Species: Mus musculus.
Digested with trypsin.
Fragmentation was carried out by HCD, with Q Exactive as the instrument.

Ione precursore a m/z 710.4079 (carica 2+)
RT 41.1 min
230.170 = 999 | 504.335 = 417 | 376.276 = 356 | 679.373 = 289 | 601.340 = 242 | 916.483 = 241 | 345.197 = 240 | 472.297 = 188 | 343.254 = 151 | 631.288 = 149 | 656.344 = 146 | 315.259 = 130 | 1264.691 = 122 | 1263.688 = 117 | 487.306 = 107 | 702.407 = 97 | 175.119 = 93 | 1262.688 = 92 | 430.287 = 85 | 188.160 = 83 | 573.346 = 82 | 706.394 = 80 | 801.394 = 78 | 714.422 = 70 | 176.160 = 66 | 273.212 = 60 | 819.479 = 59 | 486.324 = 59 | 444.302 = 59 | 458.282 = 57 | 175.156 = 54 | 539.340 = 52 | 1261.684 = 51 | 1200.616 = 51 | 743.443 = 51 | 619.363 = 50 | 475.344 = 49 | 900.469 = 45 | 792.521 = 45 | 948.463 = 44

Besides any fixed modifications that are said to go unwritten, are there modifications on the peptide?
Yes. To report: a TMT 6/10/11-plex tag on the N-terminus and a TMT 6/10/11-plex tag on K8.

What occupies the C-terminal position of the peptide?
Lysine (K).

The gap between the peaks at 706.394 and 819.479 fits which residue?
The observed gap, 113.085, agrees with the residue mass of leucine or isoleucine (L/I), 113.084.

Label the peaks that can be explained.
- 376.276: y1
- 504.335: y2
- 619.363: y3
- 706.394: y4
- 819.479: y5
- 343.254: b1
- 472.297: b2
- 601.340: b3
- 714.422: b4
- 916.483: b6
- 486.324: y2-H2O
- 487.306: y2-NH3
- 315.259: a1
- 444.302: a2
- 573.346: a3
- 230.170: tag ion

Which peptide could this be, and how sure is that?
(tmt)-LEELSDQK(tmt) [near certain]

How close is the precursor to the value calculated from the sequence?
Taking 710.4084 as the calculated m/z, the error equals -0.7 ppm.